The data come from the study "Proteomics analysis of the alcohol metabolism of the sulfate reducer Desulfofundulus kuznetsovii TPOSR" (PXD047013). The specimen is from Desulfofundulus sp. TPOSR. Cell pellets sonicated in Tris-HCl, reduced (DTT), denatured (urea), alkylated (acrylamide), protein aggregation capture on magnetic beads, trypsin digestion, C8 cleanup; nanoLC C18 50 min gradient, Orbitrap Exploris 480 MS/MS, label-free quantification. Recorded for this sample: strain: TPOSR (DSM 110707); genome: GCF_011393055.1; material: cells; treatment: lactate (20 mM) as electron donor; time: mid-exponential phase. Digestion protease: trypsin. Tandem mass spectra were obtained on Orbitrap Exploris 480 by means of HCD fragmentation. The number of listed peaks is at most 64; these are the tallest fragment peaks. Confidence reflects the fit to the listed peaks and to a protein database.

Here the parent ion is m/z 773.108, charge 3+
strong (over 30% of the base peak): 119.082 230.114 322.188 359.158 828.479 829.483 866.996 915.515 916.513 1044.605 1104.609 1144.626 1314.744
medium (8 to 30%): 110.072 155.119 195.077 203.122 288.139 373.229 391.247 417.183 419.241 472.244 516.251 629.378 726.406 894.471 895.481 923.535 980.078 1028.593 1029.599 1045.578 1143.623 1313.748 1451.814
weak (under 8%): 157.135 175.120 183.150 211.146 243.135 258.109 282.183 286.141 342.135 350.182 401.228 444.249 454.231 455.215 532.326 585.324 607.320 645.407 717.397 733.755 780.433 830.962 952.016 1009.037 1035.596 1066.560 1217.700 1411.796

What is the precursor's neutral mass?
Computed: 2316.302 Da. Method: (m/z − 1.00728) × 3.

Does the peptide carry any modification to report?
No.

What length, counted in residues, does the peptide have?
A total of 21 residues.

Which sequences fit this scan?
- TQELIPLAHPIPLTSVAVDFR [99%]

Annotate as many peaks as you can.
imm. H = 110.07; y1 = 175.12; IP-CO internal = 183.15; IP internal = 211.15; b2 = 230.11; EL internal = 243.14; QE internal = 258.11; PLA internal = 282.18; AVD internal = 286.14; y2 = 322.19; b3-NH3 = 342.14; b3 = 359.16; PLAH internal = 419.24; a4 = 444.25; b4-H2O = 454.23; b4-NH3 = 455.22; b4 = 472.24; b5 = 585.32; y5 = 607.32; PLAHPI internal = 629.38; y13-H2O 2+ = 717.40; y13 2+ = 726.41; y16 2+ = 867.00; y8 = 894.47; y17 2+ = 923.54; y18 2+ = 980.08; y19-H2O 2+ = 1035.60; y19 2+ = 1044.61; y10 = 1104.61; y11 = 1217.70; y12 = 1314.74; y13 = 1451.81
Likely co-fragmented peptide: VMGLDLSPAMVAIAR [z=2] - b3 = 288.14; b5 = 516.25; y8 = 828.48; y9 = 915.52; y10 = 1028.59; y11 = 1143.62